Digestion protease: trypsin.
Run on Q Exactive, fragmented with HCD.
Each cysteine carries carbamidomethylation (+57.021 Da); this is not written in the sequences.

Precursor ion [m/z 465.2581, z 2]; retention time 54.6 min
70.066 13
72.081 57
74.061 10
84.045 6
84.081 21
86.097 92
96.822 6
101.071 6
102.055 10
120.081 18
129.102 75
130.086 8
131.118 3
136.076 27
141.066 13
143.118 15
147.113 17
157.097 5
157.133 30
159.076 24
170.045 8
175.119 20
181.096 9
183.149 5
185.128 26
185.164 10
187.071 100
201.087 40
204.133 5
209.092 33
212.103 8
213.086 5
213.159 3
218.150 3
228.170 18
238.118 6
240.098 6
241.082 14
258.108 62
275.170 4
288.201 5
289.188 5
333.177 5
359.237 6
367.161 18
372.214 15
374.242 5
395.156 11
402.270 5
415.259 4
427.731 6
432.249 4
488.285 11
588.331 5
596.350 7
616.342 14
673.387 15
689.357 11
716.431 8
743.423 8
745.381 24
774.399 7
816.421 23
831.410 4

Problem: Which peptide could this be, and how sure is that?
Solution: IAEQEAIR (0.99)

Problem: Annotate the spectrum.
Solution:
* 175.119 = y1
* 288.201 = y2
* 359.237 = y3
* 488.285 = y4
* 616.342 = y5
* 745.381 = y6
* 816.421 = y7
* 185.128 = b2
* 157.133 = a2
* 84.045 = imm E-H2O
* 86.097 = imm L/I
* 101.071 = imm Q
* 102.055 = imm E

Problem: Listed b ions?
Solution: b2.